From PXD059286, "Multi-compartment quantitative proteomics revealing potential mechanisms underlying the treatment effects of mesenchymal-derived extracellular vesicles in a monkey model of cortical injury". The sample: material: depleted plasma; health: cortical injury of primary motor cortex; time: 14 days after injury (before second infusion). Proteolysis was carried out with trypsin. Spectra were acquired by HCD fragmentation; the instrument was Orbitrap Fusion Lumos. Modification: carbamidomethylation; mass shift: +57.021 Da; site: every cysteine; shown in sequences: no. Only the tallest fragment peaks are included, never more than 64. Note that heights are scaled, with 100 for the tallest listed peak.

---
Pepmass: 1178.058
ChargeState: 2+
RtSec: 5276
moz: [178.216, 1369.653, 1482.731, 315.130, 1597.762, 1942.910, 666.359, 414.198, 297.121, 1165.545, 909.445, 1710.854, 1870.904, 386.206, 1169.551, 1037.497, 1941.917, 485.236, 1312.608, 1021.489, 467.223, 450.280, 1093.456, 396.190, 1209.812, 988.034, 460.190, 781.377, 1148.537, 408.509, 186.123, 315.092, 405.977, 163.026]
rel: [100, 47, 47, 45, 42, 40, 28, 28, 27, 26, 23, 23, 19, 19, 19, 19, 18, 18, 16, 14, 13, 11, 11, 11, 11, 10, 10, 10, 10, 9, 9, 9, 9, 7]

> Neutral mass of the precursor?
Multiplying (m/z − 1.00728) by 2 gives a neutral mass of 2354.101 Da.

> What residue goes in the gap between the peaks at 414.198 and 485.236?
The two peaks differ by 71.038; this matches alanine (A), residue mass 71.037.

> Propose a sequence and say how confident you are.
EANVACLDLGFQQGADSERFK
Certainty: secure, 99%

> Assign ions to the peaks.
{"1369.653": "y12", "1482.731": "y13", "315.130": "b3", "1597.762": "y14", "1942.910": "y17 isotope", "666.359": "y5", "414.198": "b4", "297.121": "b3-H2O", "1165.545": "y10", "909.445": "y8", "1710.854": "y15", "1870.904": "y16", "386.206": "a4", "1169.551": "precursor-NH3 2+", "1037.497": "y9", "1941.917": "y17", "485.236": "b5", "467.223": "b5-H2O", "450.280": "y3", "396.190": "b4-H2O", "460.190": "int. ACLD", "781.377": "y6", "1148.537": "y10-NH3"}

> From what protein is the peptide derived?
Group XIIA secretory phospholipase A2 (CFI, F7HTT9), residues 149 to 169.

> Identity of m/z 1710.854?
m/z 1710.854 is identified as y15, representing the last 15 residues (LDLGFQQGADSERFK), charge 1+.